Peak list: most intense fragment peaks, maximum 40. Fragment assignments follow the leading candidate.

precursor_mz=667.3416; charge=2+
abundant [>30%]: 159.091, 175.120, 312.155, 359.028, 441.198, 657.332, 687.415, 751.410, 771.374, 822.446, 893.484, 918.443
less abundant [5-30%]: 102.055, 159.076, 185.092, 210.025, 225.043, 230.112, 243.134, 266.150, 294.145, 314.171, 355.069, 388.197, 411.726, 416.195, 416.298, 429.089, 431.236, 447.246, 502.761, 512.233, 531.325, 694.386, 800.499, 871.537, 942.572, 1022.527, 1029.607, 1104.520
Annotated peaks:
y1 175.120
y3 416.298
y4 531.325
y5 694.386
y6 751.410
y7 822.446
y7^2+ 411.726
y8 893.484
y8^2+ 447.246
y9 1022.527
b3 312.155
b4 441.198
b5 512.233
y9-18^2+ 502.761
b3-18 294.145
int LE 243.134
int LEA 314.171
immonium E 102.055
What it could be: {"[-17.0265]-QSLEAAGYDLKR": "very high"}
Formula: C58H92N16O20 | Precursor mass error: +0.9 ppm | Backbone bonds with an ion: 8 of 11 | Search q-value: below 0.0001 | Protein's organism: Pseudomonas aeruginosa | Neutral mass: 1332.669 Da | Residues the ladder does not order: Q1-L3, L10-K11
Looks chimeric with: TGAWFNPEAGQR/2 at m/z 667.32, with b2 159.076, b3 230.112, b4 416.195, y4 431.236, y6 657.332, y7 771.374, y8 918.443, y9 1104.520

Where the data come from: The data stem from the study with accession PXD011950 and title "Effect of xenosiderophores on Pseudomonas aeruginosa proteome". The analysed material came from Pseudomonas aeruginosa PAO1. The sample: strain: PAO1; material: cell lysate; medium: iron-starvation medium. Proteolysis: trypsin. MS instrument: Q Exactive.